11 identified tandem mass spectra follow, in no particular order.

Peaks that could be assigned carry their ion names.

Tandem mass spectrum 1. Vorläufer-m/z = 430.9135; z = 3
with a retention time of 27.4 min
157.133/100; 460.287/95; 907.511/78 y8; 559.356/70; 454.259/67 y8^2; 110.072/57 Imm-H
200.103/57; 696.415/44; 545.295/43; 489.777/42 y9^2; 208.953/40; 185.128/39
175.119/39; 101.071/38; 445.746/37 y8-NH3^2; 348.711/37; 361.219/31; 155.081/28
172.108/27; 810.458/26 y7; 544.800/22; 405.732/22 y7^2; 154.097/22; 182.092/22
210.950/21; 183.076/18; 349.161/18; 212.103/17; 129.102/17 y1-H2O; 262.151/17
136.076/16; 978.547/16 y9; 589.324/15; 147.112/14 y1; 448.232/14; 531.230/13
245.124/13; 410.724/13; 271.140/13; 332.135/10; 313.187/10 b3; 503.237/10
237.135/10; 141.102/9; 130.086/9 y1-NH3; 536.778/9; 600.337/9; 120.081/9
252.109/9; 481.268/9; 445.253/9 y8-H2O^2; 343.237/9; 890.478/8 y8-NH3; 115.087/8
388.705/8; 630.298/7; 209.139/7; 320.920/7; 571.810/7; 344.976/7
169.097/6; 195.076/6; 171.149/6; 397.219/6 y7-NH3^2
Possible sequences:
1. SKPAPAGEHLRK | 0.90
Mods: none
Calculated mass: 1289.7204 Da
Bonds covered: 4 of 11
Precursor neutral mass: 1289.719 Da
Residues the ladder does not order: S1-P3, A6-R11

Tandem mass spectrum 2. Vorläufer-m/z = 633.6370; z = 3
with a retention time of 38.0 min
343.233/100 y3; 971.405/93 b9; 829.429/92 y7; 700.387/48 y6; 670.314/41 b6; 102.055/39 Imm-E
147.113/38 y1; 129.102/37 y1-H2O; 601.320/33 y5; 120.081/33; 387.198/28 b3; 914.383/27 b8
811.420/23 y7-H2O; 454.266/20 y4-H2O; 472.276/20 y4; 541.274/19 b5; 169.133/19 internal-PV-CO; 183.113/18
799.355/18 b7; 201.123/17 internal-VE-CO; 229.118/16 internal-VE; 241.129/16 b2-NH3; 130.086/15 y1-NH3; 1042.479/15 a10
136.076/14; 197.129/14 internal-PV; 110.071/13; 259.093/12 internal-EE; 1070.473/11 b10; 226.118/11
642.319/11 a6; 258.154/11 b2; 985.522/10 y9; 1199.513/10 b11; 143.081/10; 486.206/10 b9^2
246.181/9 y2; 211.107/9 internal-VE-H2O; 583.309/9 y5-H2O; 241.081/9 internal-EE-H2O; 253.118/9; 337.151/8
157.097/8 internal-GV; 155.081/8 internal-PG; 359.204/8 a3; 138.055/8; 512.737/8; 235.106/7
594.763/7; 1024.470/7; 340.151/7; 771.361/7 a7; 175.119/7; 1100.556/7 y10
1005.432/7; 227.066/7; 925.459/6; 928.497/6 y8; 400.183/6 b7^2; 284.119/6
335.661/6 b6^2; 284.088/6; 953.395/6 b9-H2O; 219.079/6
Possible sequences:
1. TREPGEEDGVEVEEPVK | 0.99
Mods: none
Calculated mass: 1897.8905 Da
Bonds covered: 14 of 16
Precursor neutral mass: 1897.889 Da
Residues the ladder does not order: T1-R2, P4-G5

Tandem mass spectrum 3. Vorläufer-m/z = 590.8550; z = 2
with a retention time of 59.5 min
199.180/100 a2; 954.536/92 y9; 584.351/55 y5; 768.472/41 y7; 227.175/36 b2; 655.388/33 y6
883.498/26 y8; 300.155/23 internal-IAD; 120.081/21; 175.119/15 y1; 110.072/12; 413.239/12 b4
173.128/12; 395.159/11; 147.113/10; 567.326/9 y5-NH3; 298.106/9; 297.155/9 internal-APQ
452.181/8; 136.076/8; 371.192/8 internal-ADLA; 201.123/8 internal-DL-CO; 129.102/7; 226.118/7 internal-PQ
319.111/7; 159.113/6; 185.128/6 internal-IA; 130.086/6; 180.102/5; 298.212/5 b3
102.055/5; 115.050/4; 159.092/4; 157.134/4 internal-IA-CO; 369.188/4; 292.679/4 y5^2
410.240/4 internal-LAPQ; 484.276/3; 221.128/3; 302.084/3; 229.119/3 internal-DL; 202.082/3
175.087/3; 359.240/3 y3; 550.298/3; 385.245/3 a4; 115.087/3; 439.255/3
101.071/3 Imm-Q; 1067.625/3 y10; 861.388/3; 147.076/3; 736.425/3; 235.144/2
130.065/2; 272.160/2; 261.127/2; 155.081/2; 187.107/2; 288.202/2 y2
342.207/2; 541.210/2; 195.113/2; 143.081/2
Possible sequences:
1. LIADLAPQAIR | 0.99
Mods: none
Calculated mass: 1179.6976 Da
Bonds covered: 9 of 10
Precursor neutral mass: 1179.695 Da
Residues the ladder does not order: P7-Q8

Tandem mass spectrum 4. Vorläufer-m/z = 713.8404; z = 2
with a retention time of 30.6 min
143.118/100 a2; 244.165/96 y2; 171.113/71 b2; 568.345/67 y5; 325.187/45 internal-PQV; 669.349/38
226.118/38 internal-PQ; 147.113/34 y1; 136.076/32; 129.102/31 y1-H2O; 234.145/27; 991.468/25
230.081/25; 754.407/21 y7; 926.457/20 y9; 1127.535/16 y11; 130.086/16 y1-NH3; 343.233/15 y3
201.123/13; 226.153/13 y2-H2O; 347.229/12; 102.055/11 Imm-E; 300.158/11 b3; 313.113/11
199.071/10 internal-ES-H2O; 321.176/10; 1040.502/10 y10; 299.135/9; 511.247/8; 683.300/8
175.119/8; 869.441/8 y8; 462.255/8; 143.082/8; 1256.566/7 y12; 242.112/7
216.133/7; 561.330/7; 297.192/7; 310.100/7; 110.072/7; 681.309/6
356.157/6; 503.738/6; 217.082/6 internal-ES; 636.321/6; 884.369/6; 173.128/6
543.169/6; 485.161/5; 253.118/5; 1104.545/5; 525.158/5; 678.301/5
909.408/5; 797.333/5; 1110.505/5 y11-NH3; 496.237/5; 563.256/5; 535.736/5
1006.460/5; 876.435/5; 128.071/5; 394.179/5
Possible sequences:
1. AVESNGDGEPQVPK | 0.90
Mods: none
Calculated mass: 1425.6736 Da
Bonds covered: 10 of 13
Precursor neutral mass: 1425.666 Da
Residues the ladder does not order: A1-V2, G8-E9, P10-Q11

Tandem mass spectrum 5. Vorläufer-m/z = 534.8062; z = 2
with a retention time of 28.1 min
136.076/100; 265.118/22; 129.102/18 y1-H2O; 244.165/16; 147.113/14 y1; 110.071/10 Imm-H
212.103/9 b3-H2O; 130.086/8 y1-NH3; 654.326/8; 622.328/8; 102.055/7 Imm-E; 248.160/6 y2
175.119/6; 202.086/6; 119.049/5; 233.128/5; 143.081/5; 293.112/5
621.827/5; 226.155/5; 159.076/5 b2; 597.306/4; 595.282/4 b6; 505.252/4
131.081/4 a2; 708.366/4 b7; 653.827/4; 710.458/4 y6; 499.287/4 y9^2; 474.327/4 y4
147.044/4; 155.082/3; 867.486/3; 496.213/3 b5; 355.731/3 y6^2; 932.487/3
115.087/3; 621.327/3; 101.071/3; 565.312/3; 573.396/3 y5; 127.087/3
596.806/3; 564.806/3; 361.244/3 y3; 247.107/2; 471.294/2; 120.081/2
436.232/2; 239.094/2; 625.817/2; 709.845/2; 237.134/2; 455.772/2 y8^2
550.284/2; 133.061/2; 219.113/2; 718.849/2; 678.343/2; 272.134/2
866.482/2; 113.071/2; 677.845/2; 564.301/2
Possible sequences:
1. ASAEHVLLTK | 0.99
Mods: none
Calculated mass: 1067.5975 Da
Bonds covered: 8 of 9
Precursor neutral mass: 1067.598 Da
Residues the ladder does not order: A3-E4

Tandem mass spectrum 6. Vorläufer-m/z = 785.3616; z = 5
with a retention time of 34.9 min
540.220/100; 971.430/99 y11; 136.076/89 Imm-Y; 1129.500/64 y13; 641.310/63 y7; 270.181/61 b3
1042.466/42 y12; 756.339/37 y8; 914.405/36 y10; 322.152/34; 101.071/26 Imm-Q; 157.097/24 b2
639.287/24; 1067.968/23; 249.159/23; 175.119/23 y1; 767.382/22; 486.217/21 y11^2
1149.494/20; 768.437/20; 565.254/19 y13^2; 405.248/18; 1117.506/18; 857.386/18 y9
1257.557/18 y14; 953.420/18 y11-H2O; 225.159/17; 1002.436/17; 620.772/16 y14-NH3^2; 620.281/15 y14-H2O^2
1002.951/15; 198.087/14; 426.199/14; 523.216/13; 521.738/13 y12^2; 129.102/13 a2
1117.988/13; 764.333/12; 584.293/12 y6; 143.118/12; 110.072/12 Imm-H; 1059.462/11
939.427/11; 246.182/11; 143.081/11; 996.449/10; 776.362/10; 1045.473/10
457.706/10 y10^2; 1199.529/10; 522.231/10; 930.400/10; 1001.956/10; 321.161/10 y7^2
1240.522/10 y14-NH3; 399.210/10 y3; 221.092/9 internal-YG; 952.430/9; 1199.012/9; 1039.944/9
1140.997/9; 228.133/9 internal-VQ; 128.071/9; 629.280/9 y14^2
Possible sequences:
1. VGLYGSSPSNPHPQQHLM(ox)SSSTGSNVQSAGGTDGGGASHR | 0.90
Mods: oxidation on M18
Calculated mass: 3921.7685 Da
Bonds covered: 13 of 39
Precursor neutral mass: 3921.772 Da
Residues the ladder does not order: V1-G2, Y4-V26, G35-A37, S38-H39

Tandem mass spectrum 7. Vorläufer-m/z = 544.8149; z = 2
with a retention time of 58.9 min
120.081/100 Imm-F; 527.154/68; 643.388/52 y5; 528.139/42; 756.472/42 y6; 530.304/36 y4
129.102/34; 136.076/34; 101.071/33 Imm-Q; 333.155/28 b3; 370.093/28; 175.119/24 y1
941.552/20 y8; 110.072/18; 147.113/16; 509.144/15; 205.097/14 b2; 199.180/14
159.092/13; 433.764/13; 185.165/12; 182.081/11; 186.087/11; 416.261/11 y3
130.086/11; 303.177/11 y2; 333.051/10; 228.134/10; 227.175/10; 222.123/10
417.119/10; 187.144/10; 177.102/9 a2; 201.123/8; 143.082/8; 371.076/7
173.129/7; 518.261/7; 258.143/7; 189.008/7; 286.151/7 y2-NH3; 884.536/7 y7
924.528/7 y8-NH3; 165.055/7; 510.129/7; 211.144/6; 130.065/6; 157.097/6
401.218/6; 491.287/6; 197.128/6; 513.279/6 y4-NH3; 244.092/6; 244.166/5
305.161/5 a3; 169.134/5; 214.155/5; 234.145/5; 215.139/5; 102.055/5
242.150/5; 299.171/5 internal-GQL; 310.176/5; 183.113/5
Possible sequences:
1. FGQLLNLQR | 0.99
Mods: none
Calculated mass: 1087.6138 Da
Bonds covered: 8 of 8
Precursor neutral mass: 1087.615 Da
Residues the ladder does not order: none

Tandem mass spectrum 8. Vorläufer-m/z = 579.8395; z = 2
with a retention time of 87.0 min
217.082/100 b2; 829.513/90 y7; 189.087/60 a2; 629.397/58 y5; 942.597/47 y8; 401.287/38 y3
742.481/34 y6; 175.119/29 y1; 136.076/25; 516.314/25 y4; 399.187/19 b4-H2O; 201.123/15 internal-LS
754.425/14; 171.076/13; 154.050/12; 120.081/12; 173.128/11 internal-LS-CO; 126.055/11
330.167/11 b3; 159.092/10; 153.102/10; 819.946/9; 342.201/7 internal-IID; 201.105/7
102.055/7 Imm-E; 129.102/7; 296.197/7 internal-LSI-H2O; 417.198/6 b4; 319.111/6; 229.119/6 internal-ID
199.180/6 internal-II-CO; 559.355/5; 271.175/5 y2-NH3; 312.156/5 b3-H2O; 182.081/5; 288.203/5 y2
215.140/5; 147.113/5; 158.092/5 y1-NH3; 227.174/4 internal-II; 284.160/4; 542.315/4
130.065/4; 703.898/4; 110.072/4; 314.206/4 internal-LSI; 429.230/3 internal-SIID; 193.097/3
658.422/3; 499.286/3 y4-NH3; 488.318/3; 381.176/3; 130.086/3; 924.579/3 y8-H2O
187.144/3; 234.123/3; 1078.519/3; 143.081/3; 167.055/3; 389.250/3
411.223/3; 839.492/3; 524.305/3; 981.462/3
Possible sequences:
1. SELSIIDLLR | 0.99
Mods: none
Calculated mass: 1157.6656 Da
Bonds covered: 8 of 9
Precursor neutral mass: 1157.664 Da
Residues the ladder does not order: S1-E2

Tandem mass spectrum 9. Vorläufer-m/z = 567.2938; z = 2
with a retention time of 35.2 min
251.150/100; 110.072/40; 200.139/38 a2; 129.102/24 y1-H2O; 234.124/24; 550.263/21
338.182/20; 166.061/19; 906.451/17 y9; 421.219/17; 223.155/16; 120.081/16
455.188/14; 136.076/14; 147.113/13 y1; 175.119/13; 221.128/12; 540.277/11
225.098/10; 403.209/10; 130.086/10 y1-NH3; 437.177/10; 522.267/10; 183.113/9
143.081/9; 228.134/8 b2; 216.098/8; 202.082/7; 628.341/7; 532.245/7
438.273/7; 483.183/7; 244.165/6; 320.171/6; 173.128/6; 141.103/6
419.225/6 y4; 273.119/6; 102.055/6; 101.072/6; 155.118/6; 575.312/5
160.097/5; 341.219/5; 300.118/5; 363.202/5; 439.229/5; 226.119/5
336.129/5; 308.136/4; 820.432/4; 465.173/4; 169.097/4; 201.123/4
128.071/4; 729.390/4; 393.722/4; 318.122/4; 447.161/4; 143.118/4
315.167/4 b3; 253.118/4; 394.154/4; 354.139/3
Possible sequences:
1. NISTDALGNTK | 0.90
Mods: none
Calculated mass: 1132.5724 Da
Bonds covered: 4 of 10
Precursor neutral mass: 1132.573 Da
Residues the ladder does not order: N1-I2, T4-L7, G8-T10

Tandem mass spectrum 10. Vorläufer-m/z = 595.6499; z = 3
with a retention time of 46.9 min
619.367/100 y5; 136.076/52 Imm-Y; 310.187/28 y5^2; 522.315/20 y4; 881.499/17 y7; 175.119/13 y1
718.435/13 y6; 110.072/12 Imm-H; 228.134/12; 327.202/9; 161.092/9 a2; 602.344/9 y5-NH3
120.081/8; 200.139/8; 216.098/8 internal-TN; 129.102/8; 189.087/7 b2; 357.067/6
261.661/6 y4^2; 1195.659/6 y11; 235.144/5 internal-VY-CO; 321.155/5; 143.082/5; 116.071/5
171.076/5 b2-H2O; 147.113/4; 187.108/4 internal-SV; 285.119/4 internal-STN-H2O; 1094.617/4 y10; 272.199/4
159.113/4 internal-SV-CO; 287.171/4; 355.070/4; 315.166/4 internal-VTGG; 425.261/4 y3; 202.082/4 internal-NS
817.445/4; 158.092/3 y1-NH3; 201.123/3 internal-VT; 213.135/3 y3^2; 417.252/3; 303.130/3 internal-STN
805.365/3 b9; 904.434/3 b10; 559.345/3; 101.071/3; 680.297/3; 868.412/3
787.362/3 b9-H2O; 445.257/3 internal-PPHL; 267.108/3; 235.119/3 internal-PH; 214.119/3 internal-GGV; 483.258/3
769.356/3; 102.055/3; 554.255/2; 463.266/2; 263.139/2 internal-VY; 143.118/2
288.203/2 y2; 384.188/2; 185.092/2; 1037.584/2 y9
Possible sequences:
1. TSTNSVTGGVYVPPHLR | 0.98
Mods: none
Calculated mass: 1783.9217 Da
Bonds covered: 12 of 16
Precursor neutral mass: 1783.928 Da
Residues the ladder does not order: T1-S2, T3-V6

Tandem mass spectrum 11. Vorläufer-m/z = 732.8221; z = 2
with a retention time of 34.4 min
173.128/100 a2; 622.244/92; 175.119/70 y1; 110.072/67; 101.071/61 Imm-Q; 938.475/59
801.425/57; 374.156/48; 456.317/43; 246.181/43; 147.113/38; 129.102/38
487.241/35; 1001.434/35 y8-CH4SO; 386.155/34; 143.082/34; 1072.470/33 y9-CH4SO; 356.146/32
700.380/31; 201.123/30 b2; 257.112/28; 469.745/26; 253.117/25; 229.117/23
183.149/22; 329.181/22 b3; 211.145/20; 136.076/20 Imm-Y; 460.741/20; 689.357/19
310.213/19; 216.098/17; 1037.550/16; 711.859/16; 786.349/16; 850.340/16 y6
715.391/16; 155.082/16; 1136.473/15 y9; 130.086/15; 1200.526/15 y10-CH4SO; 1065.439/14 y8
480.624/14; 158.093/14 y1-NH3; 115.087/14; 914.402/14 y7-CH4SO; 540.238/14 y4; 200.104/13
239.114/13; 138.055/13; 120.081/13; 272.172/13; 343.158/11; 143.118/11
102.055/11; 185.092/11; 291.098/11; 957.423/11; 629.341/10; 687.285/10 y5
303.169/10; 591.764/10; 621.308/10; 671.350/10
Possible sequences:
1. TVQASQYM(ox)SYDR | 0.99
Mods: oxidation on M8
Calculated mass: 1463.6351 Da
Bonds covered: 7 of 11
Precursor neutral mass: 1463.630 Da
Residues the ladder does not order: T1-V2, S5-Q6, S9-D11

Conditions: The specimen is from Drosophila melanogaster. Cleavage enzyme: trypsin. Fragmentation by HCD; spectra measured on Q Exactive.